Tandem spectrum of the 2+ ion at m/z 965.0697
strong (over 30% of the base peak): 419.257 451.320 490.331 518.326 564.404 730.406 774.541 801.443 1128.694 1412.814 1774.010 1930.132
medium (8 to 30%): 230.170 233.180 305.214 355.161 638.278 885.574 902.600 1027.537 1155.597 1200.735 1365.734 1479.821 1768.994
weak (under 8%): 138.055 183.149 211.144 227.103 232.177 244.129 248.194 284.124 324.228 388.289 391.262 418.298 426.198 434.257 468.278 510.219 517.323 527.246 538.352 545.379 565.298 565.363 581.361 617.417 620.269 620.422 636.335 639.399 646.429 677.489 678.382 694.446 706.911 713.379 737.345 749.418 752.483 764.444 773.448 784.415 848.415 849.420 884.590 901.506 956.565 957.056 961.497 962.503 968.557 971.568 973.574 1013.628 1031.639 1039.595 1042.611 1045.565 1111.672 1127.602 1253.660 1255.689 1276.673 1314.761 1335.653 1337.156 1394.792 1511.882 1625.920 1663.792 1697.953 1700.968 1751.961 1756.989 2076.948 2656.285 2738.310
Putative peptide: [TMTpro]-NVPDAPEQPIIK[TMTpro] [very strong, 99%]
PTMs: a TMTpro tag on the N-terminus and a TMTpro tag on K12 | Calculated monoisotopic mass: 1928.1228 Da | Mass error: +1.1 ppm | Intensity explained: 65% | Backbone bonds with an ion: 11 of 11 | Protein match: Titin (TTN, A0A9F5I8Y1) | Protein's organism: Python bivittatus | Termini: one end was not made by the enzyme
Peak labels: int. PI-28 (183.149), int. PI (211.144), int. PE (227.103), int. PDA (284.124), tag ion (305.214), int. PII (324.228), int. PEQ (355.161), a_1 (391.262), b_1 (419.257), int. APEQ (426.198), y_1 (451.320), a_2 (490.331), int. PDAPE (510.219), b_2 (518.326), y_2 (564.404), int. PEQPI (565.298), int. PDAPEQ (638.278), y_3 (677.489), int. PEQPII (678.382), b_4-17 (713.379), b_4 (730.406), a_5 (773.448), y_4 (774.541), b_5-17 (784.415), b_5 (801.443), y_5-17 (885.574), y_5 (902.600), y_6-18 (1013.628), b_7 (1027.537), y_6 (1031.639), y_7-17 (1111.672), a_8 (1127.602), y_7 (1128.694), b_8 (1155.597), y_9 (1314.761), b_10 (1365.734), y_10-17 (1394.792)

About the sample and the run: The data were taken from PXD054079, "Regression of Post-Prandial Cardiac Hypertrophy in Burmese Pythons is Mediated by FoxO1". In terms of species, the sample is from Python bivittatus. The sample: material: heart ventricle tissue; mixed: pooled feeding timepoints (TMT multiplex). Digested with trypsin. For these measurements the instrument was Q Exactive HF-X. Fragment m/z values are singly charged equivalents where a charge could be assigned, and as recorded otherwise.